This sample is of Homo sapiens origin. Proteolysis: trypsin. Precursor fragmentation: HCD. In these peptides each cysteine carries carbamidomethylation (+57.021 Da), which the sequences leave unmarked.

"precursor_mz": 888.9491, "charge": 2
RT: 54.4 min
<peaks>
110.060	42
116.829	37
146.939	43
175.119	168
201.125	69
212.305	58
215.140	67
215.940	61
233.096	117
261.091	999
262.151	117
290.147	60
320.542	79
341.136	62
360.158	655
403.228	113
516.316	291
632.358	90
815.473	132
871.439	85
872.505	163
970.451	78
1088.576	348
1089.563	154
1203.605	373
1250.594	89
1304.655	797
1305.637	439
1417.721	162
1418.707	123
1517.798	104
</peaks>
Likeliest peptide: MEVLTDSEGWILIDR
ID confidence: near certain
Modifications: none | Elemental formula: C78H125N19O26S | Theoretical neutral mass: 1775.8764 Da | Cleavages seen: 11 of 14 | Source protein: BTB/POZ domain-containing adapter for CUL3-mediated RhoA degradation protein 3 (KCTD10, Q9H3F6) | Location: 65-79
Ions assigned:
- y1, 175.119
- internal LT, 215.140
- a2, 233.096
- b2, 261.091
- y2, 290.147
- b3, 360.158
- y3, 403.228
- y4, 516.316
- y6, 815.473
- y7, 872.505
- y9, 1088.576
- y10, 1203.605
- y11, 1304.655
- y12, 1417.721